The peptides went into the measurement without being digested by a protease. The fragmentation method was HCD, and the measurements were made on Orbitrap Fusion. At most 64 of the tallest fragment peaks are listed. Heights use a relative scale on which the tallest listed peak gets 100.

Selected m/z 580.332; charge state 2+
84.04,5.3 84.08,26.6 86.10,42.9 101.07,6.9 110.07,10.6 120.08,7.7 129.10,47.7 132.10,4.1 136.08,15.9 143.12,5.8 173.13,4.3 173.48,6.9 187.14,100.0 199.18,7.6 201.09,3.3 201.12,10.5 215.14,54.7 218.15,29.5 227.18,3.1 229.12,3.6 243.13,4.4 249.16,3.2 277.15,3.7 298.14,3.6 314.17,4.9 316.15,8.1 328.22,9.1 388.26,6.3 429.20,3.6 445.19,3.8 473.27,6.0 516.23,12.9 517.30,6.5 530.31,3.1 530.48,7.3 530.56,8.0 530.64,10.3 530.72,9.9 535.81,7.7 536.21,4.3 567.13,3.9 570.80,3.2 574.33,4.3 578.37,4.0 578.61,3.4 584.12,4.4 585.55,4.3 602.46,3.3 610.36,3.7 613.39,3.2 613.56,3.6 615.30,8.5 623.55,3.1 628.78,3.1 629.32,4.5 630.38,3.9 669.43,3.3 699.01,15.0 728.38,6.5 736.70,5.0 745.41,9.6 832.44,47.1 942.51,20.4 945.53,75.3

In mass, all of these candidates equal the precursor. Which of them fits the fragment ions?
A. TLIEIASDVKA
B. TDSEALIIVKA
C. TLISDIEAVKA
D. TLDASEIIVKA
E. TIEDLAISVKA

TLISDIEAVKA, labeled C. Matches among the b and y ions: 8 for A, 3 for B, 12 for C, 6 for D and 6 for E.

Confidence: 99%
Fragment ions:
84.04  immonium E-H2O
84.08  immonium K-NH3
86.10  immonium L/I
187.14  a2
199.18  int. LI-CO
201.09  int. EA
201.12  y2-NH3
215.14  b2
218.15  y2
227.18  int. LI
229.12  int. DI
243.13  int. IE
298.14  int. ISD-H2O
314.17  int. IEA
316.15  int. ISD
328.22  b3
388.26  y4
429.20  int. DIEA
445.19  int. SDIE
473.27  y9++
517.30  y5
535.81  b10++
630.38  y6
728.38  y7-NH3
745.41  y7
832.44  y8
942.51  b9
945.53  y9